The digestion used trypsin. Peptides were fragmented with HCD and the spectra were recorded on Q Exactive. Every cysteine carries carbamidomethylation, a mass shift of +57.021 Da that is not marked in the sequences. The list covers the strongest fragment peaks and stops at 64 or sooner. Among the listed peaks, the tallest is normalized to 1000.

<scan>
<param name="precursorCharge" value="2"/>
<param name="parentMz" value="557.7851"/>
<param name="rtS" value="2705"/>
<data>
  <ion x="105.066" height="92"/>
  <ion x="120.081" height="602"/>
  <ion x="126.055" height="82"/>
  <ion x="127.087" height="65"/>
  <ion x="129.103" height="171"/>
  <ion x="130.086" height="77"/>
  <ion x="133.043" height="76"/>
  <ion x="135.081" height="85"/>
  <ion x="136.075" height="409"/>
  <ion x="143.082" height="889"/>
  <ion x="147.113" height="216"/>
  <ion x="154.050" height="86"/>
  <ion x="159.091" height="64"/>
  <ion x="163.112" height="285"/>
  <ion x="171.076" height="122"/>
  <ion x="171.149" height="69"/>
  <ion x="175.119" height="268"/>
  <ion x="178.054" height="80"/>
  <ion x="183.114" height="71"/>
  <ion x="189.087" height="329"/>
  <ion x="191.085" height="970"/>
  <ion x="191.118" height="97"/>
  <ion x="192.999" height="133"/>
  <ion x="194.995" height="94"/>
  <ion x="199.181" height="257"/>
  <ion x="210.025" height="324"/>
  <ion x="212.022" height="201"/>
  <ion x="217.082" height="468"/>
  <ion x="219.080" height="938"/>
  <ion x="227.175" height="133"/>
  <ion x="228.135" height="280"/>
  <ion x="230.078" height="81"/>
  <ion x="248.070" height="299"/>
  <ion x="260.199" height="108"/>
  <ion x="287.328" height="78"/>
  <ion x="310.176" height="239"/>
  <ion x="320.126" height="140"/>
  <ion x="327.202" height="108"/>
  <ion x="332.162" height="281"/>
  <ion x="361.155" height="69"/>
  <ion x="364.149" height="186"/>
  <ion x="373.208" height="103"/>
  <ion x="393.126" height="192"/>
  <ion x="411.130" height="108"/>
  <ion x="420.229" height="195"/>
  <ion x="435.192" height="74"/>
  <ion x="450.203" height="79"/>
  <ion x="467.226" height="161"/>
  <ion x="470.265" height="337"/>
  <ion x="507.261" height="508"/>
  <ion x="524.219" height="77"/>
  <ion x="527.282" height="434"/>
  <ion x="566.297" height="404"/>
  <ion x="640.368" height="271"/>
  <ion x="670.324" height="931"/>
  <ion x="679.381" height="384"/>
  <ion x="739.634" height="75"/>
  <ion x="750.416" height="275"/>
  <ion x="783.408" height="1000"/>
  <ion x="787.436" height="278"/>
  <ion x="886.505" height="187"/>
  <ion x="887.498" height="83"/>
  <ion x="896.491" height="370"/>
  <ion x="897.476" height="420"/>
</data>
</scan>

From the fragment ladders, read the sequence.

The neutral mass of the precursor (m/z 557.7851, 2+) is 1113.556 Da.

y ions in order from the C-terminus, measured from water plus a proton (19.018):
y1 147.113: +128.095 = K
y2 260.199: +113.086 = L/I
y3 420.229: +160.030 = C(+57.02)
y4 507.261: +87.032 = S
y5 670.324: +163.063 = Y
y6 783.408: +113.084 = L/I
y7 896.491: +113.083 = L/I
Final y -> MH+: 218.07 = possibly A + M(+15.99), or M + S (order not shown)

b series (read from the N-terminus; start 1.007, a proton):
b2 219.080: +218.073 = possibly A + M(+15.99), or M + S (order not shown)
b3 332.162: +113.082 = L/I

Combined: [gap 218.073]LLYSCLK. These steps give only the mass of each gap. Mass does not tell L from I, so L stands for either.

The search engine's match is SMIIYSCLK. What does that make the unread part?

SM weighs 218.073, for the gap of 218.073.
Total: 1113.556 Da calculated, 1113.556 Da from the precursor.

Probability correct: 99%
Assigned peaks: y1 (147.113), y2 (260.199), y3 (420.229), y4 (507.261), y5 (670.324), y6 (783.408), y7 (896.491), b2 (219.080), b3 (332.162), y1-H2O (129.103), y1-NH3 (130.086), a2 (191.085), int SCL (361.155), int YSC-H2O (393.126), int YSC (411.130), int IYSC (524.219), Imm-C(cam) (133.043), Imm-Y (136.075)